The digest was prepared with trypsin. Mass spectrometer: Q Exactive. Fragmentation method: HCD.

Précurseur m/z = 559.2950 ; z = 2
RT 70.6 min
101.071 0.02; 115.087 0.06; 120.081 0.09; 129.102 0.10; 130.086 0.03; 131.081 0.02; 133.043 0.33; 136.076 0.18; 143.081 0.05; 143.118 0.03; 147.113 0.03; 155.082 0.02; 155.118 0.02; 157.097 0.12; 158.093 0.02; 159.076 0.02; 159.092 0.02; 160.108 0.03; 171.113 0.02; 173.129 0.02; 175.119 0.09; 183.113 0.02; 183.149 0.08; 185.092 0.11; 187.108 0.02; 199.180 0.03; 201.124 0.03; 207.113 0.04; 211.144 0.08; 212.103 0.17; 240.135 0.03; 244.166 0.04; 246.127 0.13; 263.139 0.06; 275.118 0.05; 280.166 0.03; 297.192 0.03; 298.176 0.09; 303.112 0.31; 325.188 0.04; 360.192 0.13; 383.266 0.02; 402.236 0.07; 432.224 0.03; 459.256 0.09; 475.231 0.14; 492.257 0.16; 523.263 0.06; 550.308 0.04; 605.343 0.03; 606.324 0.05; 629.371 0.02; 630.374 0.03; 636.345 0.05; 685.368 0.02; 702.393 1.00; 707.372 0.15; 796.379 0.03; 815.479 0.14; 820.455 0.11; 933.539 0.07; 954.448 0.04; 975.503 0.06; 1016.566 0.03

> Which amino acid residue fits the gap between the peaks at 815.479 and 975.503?
The gap comes to 160.024. The residue that fits is cysteine (C) with carbamidomethylation, residue mass 160.031.

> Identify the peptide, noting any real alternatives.
- AAC[+57.0215]LPLPGYR (confidence 99%)

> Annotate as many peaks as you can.
115.087 a2; 133.043 imm C(cam); 136.076 imm Y; 143.081 b2; 155.082 internal PG; 158.093 y1-17; 175.119 y1; 183.149 internal LP-28; 211.144 internal LP; 275.118 a3; 303.112 b3; 475.231 y4-17; 492.257 y4; 605.343 y5; 685.368 y6-17; 702.393 y6; 815.479 y7; 975.503 y8

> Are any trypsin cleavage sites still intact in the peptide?
None.

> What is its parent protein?
Plastin-2 (LCP1, P13796, Homo sapiens), residues 40 to 49.

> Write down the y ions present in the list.
y1, y4, y5, y6, y7 and y8.